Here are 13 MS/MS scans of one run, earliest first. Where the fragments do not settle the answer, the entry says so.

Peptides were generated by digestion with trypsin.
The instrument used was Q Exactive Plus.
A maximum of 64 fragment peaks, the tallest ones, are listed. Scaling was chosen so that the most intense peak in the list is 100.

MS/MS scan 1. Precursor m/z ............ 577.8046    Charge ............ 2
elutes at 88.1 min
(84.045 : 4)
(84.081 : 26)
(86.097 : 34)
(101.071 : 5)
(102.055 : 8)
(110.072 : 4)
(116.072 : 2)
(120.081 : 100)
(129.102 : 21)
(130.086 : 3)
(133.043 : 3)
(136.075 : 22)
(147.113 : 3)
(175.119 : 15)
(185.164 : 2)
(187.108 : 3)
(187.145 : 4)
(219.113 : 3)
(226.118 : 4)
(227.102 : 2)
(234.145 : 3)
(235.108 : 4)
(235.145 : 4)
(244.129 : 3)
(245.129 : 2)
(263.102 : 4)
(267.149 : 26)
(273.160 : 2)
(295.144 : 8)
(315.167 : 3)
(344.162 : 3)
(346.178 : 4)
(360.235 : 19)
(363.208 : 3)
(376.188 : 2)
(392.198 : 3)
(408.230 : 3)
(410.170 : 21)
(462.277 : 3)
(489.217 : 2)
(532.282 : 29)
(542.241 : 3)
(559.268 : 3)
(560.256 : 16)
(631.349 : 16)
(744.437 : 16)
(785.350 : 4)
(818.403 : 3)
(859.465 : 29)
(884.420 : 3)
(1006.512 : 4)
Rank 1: FFDLVGDGKR selected as M+1
Confidence in the match: 99%
Next best: none close
Elemental formula: C53H80N14O15
Theoretical neutral mass: 1152.5928 Da
Share of listed intensity explained: 68%
Bond coverage: 6 of 9
Protein: Lysine--tRNA ligase (PBANKA_1362900, A0A509AT80)
Protein positions: 146-155
Order not fixed by the main ion series: G6-D7, G8-K9
Ions assigned: immonium F (120.081); immonium L/I (86.097); y8 (859.465); y5 (532.282); immonium K-17 (84.081); a2 (267.149); b3 (410.170); y3 (360.235); y6 (631.349); y7 (744.437); y1 (175.119); b2 (295.144); FD-28 internal (235.108); FD internal (263.102); FDL internal (376.188)

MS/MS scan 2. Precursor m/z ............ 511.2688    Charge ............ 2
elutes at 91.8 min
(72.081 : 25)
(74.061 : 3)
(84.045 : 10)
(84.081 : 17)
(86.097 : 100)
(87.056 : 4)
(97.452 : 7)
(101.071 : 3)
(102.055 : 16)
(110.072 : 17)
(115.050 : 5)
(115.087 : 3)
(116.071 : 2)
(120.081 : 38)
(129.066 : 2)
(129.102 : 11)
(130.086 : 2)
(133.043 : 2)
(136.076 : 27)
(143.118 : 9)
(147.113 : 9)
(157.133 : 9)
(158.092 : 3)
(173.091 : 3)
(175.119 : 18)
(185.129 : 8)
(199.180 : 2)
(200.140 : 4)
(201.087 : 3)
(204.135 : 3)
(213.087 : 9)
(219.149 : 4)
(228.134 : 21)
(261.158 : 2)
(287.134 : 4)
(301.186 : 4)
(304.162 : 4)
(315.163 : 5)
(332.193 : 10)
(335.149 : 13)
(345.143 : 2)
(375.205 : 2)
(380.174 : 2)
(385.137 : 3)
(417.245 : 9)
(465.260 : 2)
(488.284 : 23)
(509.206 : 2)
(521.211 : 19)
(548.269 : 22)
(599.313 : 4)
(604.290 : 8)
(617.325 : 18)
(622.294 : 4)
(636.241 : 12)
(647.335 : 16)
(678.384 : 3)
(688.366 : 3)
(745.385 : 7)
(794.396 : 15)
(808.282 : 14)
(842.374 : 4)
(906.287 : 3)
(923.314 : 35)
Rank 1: (+43.01)-ALFVSEQGK
Confidence in the match: 85%
Next best: none of these (15%)
Elemental formula: C45H72N12O15
Theoretical neutral mass: 1020.5240 Da
Mass error: -0.9 ppm
Share of listed intensity explained: 51%
Bond coverage: 7 of 8
Order not fixed by the main ion series: S5-E6
Ions assigned: immonium L/I (86.097); immonium F (120.081); immonium V (72.081); y5 (548.269); b2 (228.134); immonium K-17 (84.081); y6 (647.335); immonium E (102.055); y7 (794.396); y1-18 (129.102); y3 (332.193); immonium E-18 (84.045); y1 (147.113); b1 (115.050); y3-17 (315.163); a1 (87.056); a2 (200.140); y2 (204.135); immonium Q (101.071); SEQ internal (345.143); b3 (375.205); LF internal (261.158); y1-17 (130.086)

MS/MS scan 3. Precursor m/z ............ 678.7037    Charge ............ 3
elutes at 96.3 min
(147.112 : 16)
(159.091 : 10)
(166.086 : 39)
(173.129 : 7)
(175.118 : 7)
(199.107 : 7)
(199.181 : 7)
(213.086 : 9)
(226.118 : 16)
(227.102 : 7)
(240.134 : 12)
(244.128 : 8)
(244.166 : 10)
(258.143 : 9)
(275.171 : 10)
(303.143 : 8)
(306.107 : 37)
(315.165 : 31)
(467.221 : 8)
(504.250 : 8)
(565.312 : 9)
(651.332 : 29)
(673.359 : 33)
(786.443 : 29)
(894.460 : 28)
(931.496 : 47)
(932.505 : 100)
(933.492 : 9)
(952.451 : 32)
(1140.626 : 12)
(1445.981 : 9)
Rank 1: (+43.01)-TVAIHTLDPEKLGQGGVQK
Confidence in the match: 40%
Next best: none of these (60%)
Ions assigned: y7 (673.359); b3 (315.165); y8 (786.443); b8 (894.460); b2-18 (226.118); y1 (147.112); y11 (1140.626); y2 (275.171); y2-17 (258.143); b5 (565.312); HTLD internal (467.221); b2 (244.128)

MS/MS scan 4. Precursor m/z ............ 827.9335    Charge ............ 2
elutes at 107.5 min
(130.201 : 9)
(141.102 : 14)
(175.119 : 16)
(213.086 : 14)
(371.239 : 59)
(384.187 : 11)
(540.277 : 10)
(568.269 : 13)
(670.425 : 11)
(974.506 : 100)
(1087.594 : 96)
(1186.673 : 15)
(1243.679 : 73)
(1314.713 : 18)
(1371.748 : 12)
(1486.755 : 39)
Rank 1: APN(+0.98)GAGVLGSC(+57.02)SLVPVR
Confidence in the match: 90%
Next best: none close
Elemental formula: C70H119N21O23S
Theoretical neutral mass: 1653.8508 Da
Mass error: +1.0 ppm
Share of listed intensity explained: 96%
Bond coverage: 10 of 16
Order not fixed by the main ion series: A1-P2, G9-C11, S12-V14, P15-V16
Ions assigned: y9 (974.506); y10 (1087.594); y12 (1243.679); y3 (371.239); y15 (1486.755); y13 (1314.713); y1 (175.119); y11 (1186.673); a2 (141.102); PN(+0.98) internal (213.086); b7 (568.269); y14 (1371.748); y6 (670.425); a7 (540.277)

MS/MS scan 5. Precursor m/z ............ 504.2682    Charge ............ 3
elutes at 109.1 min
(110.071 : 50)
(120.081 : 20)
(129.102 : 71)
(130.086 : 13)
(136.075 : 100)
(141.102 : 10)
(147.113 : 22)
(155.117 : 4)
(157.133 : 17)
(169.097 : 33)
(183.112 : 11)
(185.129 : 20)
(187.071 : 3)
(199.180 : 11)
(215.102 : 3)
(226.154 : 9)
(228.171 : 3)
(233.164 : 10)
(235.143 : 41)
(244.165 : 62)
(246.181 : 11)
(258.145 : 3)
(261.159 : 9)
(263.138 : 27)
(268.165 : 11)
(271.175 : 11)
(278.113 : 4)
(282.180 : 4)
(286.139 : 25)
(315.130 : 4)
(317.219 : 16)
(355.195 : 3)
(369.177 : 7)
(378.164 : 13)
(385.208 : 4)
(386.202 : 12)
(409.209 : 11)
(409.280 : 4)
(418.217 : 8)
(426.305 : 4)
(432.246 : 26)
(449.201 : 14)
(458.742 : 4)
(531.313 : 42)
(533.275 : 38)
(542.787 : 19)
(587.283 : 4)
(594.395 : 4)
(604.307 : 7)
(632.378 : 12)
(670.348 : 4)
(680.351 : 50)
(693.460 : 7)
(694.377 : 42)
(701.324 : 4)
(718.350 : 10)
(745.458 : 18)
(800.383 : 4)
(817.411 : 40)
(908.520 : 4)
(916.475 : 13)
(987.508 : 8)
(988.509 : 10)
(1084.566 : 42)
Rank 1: (+43.01)-VKDFANVYVDAVK
Confidence in the match: 85%
Next best: none of these (15%)
Elemental formula: C69H107N17O21
Theoretical neutral mass: 1509.7827 Da
Mass error: +0.0 ppm
Share of listed intensity explained: 50%
Bond coverage: 11 of 12
Order not fixed by the main ion series: V1-K2
Ions assigned: immonium Y (136.075); y1-18 (129.102); y6 (694.377); y5 (531.313); b7 (817.411); b4 (533.275); y4 (432.246); VDA internal (286.139); y1 (147.113); immonium F (120.081); y3 (317.219); YVDA internal (449.201); YVD internal (378.164); y1-17 (130.086); b3 (386.202); y2 (246.181); b7^2 (409.209); b2 (271.175); b6 (718.350); b3-17 (369.177); b5 (604.307); b7-17 (800.383); VDAV internal (385.208); b5-17 (587.283); b6-17 (701.324); y2-18 (228.171)

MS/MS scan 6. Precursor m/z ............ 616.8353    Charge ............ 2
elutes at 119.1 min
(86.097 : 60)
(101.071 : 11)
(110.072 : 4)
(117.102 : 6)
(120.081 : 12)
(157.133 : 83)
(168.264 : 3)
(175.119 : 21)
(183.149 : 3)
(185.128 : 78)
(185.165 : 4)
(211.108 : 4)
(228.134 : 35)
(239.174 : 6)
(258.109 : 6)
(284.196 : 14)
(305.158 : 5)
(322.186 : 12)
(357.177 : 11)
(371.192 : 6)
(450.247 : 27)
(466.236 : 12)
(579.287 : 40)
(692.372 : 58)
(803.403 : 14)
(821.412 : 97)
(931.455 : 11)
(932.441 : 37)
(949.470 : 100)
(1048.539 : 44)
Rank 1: ALVQQ(+0.98)LEQFR
Confidence in the match: 98%
Next best: none close
Elemental formula: C55H89N15O17
Theoretical neutral mass: 1231.6561 Da
Mass error: -0.0 ppm
Share of listed intensity explained: 96%
Bond coverage: 8 of 9
Order not fixed by the main ion series: A1-L2
Ions assigned: y7 (949.470); y6 (821.412); a2 (157.133); b2 (185.128); immonium L/I (86.097); y5 (692.372); y8 (1048.539); y4 (579.287); y7-17 (932.441); VQ internal (228.134); y3 (450.247); y1 (175.119); b3 (284.196); y6-18 (803.403); immonium F (120.081); y7-18^2 (466.236); y2 (322.186); y7-18 (931.455); immonium Q (101.071); VQQ(+0.98) internal (357.177); QQ(+0.98) internal (258.109); QQ(+0.98)L internal (371.192); y2-17 (305.158)

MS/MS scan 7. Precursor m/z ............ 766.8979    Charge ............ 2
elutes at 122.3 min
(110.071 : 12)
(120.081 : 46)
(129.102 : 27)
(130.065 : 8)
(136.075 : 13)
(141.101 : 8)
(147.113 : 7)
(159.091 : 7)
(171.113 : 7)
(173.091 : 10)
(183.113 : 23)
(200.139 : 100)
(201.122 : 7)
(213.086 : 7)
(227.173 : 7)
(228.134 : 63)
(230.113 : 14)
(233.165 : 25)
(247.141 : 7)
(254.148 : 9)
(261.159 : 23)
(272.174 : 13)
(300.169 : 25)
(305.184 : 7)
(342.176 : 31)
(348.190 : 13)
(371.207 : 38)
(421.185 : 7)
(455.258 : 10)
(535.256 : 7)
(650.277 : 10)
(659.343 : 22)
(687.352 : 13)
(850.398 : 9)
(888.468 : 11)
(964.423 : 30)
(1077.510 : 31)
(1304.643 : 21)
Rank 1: NINIINTVDQMEK selected as M+1
Confidence in the match: 99%
Next best: none close
Elemental formula: C64H110N18O23S
Theoretical neutral mass: 1530.7712 Da
Share of listed intensity explained: 53%
Bond coverage: 8 of 12
Protein: isoleucine--tRNA ligase (PBANKA_1347700, A0A509AT55)
Protein positions: 1239-1251
Order not fixed by the main ion series: N1-I2, T7-V8, Q10-E12
Ions assigned: a2 (200.139); b2 (228.134); y9 (1077.510); b3 (342.176); y8 (964.423); y1-18 (129.102); TV-18 internal (183.113); y11 (1304.643); y5 (650.277); b4 (455.258); y7 (850.398); TV internal (201.122); y4 (535.256); II internal (227.173); y1 (147.113)

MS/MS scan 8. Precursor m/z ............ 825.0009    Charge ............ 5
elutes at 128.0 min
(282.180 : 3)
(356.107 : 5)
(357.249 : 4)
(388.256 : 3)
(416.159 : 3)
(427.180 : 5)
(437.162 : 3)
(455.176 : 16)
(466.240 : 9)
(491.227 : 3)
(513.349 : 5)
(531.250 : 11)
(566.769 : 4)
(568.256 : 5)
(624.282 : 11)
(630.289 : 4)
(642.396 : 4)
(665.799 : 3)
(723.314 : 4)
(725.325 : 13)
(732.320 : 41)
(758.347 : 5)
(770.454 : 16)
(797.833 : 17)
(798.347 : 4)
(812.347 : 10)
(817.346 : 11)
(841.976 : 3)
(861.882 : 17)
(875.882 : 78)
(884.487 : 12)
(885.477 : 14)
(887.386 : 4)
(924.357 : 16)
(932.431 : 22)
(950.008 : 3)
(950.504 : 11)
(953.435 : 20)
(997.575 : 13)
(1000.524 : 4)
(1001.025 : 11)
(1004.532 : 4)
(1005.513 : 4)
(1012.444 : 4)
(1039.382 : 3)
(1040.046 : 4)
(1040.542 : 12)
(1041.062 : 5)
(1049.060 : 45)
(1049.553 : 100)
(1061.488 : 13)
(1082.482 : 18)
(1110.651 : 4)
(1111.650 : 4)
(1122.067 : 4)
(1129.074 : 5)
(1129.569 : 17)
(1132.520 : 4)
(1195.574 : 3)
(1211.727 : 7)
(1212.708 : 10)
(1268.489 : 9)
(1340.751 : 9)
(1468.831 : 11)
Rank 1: RPPDAGGC(+57.02)LHADTDMGVLC(+57.02)PTGC(+57.02)TLQQTLLN(+0.98)QERPIK
Confidence in the match: 65%
Next best: RPPDAGGC(+57.02)LHADTDMGVLC(+57.02)PTGC(+57.02)TLQQ(+0.98)TLLNQERPIK (30%)
The peaks do not settle the modification site.
Ions assigned (best match): y18^2 (1049.553); b17^2 (875.882); b14^2 (732.320); b18^2 (932.431); b15^2 (797.833); y19^2 (1129.569); y6 (770.454); y7 (885.477); b10 (1061.488); y18-18^2 (1040.542); y17^2 (1001.025); b12^2 (624.282); b16-18^2 (817.346); b10^2 (531.250); y16^2 (950.504); y12 (1468.831); y10 (1212.708); y11 (1340.751); b4 (466.240); y4 (513.349); b11^2 (566.769); b19^2 (1012.444); y9 (1111.650); b11 (1132.520); y3 (357.249); y5 (642.396); b14-18^2 (723.314); PTGC(+57.02)TL internal (630.289); y32^3 (1195.574); C(+57.02)PTG internal (416.159); y14^2 (841.976); b13-18^2 (665.799)

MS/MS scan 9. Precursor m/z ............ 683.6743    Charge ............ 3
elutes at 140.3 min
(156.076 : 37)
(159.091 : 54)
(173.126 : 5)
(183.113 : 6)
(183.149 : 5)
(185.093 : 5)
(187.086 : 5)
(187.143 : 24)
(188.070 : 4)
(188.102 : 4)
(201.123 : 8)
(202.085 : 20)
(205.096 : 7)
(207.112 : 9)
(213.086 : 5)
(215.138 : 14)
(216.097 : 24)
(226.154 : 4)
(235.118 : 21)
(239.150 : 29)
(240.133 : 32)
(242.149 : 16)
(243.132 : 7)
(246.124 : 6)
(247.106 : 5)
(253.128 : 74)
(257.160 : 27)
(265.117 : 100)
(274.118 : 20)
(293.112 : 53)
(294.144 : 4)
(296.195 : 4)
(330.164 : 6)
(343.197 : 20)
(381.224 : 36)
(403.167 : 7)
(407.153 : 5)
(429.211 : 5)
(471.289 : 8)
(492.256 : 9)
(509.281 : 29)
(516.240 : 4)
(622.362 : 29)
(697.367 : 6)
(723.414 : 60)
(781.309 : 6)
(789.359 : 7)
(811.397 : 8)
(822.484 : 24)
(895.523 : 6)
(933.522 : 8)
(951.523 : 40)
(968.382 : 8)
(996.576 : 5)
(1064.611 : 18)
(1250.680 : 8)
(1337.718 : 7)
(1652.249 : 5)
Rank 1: YENTGFSWLEVTIQKPH
Confidence in the match: 99%
Next best: none close
Elemental formula: C95H137N23O28
Theoretical neutral mass: 2048.0003 Da
Mass error: +0.4 ppm
Share of listed intensity explained: 83%
Bond coverage: 13 of 16
Order not fixed by the main ion series: Y1-E2, T4-F6
Ions assigned: a2 (265.117); y2 (253.128); y6 (723.414); immonium W (159.091); b2 (293.112); y8 (951.523); y1 (156.076); y3 (381.224); y5 (622.362); y4 (509.281); QK internal (257.160); y7 (822.484); NT internal (216.097); TI-28 internal (187.143); y2-18 (235.118); TIQ internal (343.197); SW internal (274.118); y9 (1064.611); IQ internal (242.149); TI internal (215.138); y4-17 (492.256); VT internal (201.123); TIQK internal (471.289); y8-18 (933.522); y10 (1250.680); b8-17 (968.382); LE internal (243.132); GF internal (205.096); y11 (1337.718); SW-28 internal (246.124); b7-18 (781.309); EVT internal (330.164); VT-18 internal (183.113); b3 (407.153); WLE internal (429.211); VT-28 internal (173.126); SWLE internal (516.240); KP internal (226.154); NT-28 internal (188.102)

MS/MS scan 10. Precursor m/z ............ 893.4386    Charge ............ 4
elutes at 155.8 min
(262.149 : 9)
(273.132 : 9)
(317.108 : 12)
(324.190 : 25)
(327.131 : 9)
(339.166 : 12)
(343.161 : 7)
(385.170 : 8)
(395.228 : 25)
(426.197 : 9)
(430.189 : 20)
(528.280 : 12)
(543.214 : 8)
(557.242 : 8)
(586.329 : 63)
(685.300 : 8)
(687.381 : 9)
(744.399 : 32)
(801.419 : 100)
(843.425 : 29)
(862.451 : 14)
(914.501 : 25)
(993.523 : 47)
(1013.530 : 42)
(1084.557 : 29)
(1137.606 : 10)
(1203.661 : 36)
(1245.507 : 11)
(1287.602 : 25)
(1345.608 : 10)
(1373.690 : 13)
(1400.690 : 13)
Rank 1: NWQGAQSTQDEVAASAILTAQLDEELGGTPVQSR
Confidence in the match: 90%
Next best: none close
Elemental formula: C150H240N44O57
Theoretical neutral mass: 3569.7234 Da
Mass error: +0.5 ppm
Share of listed intensity explained: 45%
Bond coverage: 11 of 33
Order not fixed by the main ion series: N1-A5, S7-E11, V12-Q21, D23-E25, P30-Q32, S33-R34
Ions assigned: y8 (801.419); y5 (586.329); y7 (744.399); y12 (1287.602); y9 (914.501); y13 (1400.690); b11 (1245.507); y6 (687.381); y2 (262.149); a2 (273.132); b6 (685.300); b5 (557.242)

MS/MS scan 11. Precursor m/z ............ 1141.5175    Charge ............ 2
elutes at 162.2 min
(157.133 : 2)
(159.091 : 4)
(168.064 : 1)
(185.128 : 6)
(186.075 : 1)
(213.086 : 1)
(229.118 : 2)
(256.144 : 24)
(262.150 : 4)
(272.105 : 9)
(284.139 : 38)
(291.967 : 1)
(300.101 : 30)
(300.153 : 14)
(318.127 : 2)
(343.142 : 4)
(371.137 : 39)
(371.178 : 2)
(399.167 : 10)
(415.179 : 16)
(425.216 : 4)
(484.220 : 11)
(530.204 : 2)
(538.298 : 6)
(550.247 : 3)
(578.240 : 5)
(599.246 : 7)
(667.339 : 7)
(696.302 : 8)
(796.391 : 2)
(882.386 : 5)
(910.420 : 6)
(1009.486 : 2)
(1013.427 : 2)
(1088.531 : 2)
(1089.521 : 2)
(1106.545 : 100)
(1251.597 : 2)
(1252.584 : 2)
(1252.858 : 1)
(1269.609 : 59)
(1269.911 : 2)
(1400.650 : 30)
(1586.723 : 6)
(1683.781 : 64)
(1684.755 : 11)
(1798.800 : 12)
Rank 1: C(+39.99)GVALDPWMYPVNEELYSR
Confidence in the match: 70%
Next best: none of these (30%)
Ions assigned: y9 (1106.545); y13 (1683.781); y10 (1269.609); b4 (371.137); PW internal (284.139); y11 (1400.650); b3 (300.101); PW-28 internal (256.144); PWM internal (415.179); ALD internal (300.153); y14 (1798.800); b5 (484.220); DPW internal (399.167); a3 (272.105); b7 (696.302); b6 (599.246); y5 (667.339); y12 (1586.723); y7 (910.420); y4 (538.298); AL internal (185.128); b8 (882.386); PWMY internal (578.240); y2 (262.150); a4 (343.142); immonium W (159.091); y3 (425.216); AL-28 internal (157.133); y8 (1009.486); WM internal (318.127); DPWM internal (530.204); y10-18 (1251.597); y6 (796.391); y9-17 (1089.521); b9 (1013.427); y10-17 (1252.584); LD internal (229.118); y9-18 (1088.531); DP internal (213.086)

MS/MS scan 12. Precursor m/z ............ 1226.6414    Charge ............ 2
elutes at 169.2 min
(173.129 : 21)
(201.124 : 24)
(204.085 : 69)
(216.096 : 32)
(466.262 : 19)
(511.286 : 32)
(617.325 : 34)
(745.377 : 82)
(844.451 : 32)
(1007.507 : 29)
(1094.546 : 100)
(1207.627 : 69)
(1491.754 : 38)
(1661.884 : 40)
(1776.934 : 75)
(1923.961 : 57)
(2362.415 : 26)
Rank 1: SLSQLFN(+0.98)GLGNLLSYVQNQVEK
Confidence in the match: 90%
Next best: none close
Elemental formula: C109H174N28O36
Theoretical neutral mass: 2451.2646 Da
Mass error: +1.5 ppm
Share of listed intensity explained: 85%
Bond coverage: 11 of 21
Order not fixed by the main ion series: S1-L2, S3-L5, G8-L9, G10-L12, N18-K22
Ions assigned: y9 (1094.546); y6 (745.377); y16 (1776.934); y10 (1207.627); y17 (1923.961); y15 (1661.884); y13 (1491.754); y5 (617.325); SQ internal (216.096); b5-18 (511.286); y7 (844.451); y8 (1007.507); b2 (201.124); a2 (173.129)

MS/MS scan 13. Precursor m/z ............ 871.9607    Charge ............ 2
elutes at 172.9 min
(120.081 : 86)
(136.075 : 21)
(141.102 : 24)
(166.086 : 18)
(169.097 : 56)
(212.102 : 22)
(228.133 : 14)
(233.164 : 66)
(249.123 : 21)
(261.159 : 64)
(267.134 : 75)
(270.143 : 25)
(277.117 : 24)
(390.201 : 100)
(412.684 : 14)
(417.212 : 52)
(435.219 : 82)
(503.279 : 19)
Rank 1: IFELFQVGFLNPATF
Confidence in the match: 90%
Next best: none close
Elemental formula: C87H123N17O21
Theoretical neutral mass: 1741.9079 Da
Mass error: -0.6 ppm
Share of listed intensity explained: 96%
Bond coverage: 6 of 14
Order not fixed by the main ion series: I1-F2, F5-N11, P12-A13
Ions assigned: b3 (390.201); immonium F (120.081); y4 (435.219); y2 (267.134); a2 (233.164); b2 (261.159); PA internal (169.097); y4-18 (417.212); PAT internal (270.143); FE internal (277.117); PA-28 internal (141.102); NP internal (212.102); y2-18 (249.123); b4 (503.279); y1 (166.086); QV internal (228.133)